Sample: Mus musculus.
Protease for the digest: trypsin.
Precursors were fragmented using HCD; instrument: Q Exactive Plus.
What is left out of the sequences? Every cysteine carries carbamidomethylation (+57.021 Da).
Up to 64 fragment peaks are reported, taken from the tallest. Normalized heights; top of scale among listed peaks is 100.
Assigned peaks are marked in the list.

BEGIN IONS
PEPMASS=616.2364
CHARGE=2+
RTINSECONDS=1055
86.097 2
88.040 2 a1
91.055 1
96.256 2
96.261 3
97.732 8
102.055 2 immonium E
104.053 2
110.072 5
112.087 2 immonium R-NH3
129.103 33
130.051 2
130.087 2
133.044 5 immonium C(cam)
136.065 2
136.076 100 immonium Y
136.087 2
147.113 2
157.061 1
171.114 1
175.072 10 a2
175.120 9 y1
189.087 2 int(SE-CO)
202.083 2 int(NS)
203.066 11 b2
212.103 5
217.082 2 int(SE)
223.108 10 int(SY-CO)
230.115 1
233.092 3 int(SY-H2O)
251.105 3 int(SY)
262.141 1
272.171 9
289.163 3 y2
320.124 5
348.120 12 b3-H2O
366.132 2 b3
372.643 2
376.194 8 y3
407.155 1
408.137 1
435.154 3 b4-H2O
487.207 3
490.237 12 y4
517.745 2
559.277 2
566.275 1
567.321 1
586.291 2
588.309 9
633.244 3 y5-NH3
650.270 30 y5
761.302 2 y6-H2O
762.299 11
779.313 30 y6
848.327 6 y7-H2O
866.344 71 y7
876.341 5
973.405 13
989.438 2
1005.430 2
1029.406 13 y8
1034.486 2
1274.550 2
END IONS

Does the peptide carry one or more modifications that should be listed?
Nope.

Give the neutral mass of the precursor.
With 1.00728 as the proton mass, (m/z − 1.00728) × 2 = 1230.458 Da.

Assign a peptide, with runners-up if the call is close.
* DSYSECNSNR	0.99

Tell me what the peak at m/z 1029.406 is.
The signal at m/z 1029.406 is annotated y8: the last 8 residues (YSECNSNR), charge 1+.

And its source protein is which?
Phosphatidylinositol 3,4,5-trisphosphate-dependent Rac exchanger 1 protein (Prex1, Q69ZK0), residues 1159 to 1168.

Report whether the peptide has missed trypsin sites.
Zero missed sites.